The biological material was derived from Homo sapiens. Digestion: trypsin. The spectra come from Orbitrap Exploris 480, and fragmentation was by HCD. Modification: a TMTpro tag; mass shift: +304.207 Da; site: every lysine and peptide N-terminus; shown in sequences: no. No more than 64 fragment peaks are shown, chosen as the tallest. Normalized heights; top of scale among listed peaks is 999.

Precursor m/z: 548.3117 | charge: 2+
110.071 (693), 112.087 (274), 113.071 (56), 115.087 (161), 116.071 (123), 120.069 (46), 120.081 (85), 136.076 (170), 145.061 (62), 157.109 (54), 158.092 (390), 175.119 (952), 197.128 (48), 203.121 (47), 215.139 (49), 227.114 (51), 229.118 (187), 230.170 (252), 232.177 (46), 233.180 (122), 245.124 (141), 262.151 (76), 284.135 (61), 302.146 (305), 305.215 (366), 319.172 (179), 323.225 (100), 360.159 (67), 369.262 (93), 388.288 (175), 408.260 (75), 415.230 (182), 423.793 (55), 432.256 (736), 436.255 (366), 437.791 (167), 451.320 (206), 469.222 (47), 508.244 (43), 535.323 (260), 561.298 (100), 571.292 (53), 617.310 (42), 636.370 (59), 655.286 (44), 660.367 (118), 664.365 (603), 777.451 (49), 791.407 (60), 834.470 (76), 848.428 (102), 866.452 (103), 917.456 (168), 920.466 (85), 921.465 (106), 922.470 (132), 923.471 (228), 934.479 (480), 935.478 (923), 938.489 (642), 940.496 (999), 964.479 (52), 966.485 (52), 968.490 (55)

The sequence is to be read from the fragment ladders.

From precursor m/z 548.3117 and charge 2+, the neutral mass comes to 1094.609 Da.

From the C-terminus, the y series, with water plus one proton (19.018) as its origin:
y1 175.119: +156.101 = R
y2 262.151: +87.032 = S
y3 319.172: +57.021 = G
y4 432.256: +113.084 = L/I
y5 561.298: +129.042 = E
y6 660.367: +99.069 = V
From the final y ion to the full peptide (MH+): 435.25 = M with the terminal +304.21

b ions: N-terminus first, starting mass one proton (1.007):
b1 436.255: +435.248 = M with the terminal +304.21
b2 535.323: +99.068 = V
b3 664.365: +129.042 = E
b4 777.451: +113.086 = L/I
b5 834.470: +57.019 = G
The last b ion falls 243.14 short of MH+ minus water, which corresponds to a gap that may be R + S (this step gives no order)

The spectrum is assigned to MVEIGSR, calculated mass 1094.608 Da. The ladders do not distinguish L from I.

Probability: 0.99
Peak identities: 175.119 = y1, 262.151 = y2, 319.172 = y3, 432.256 = y4, 561.298 = y5, 660.367 = y6, 436.255 = b1, 535.323 = b2, 664.365 = b3, 777.451 = b4, 834.470 = b5, 157.109 = y1-H2O, 158.092 = y1-NH3, 245.124 = y2-NH3, 302.146 = y3-NH3, 415.230 = y4-NH3, 408.260 = a1, 636.370 = a3, 112.087 = Imm-R-NH3, 305.215 = cleaved tag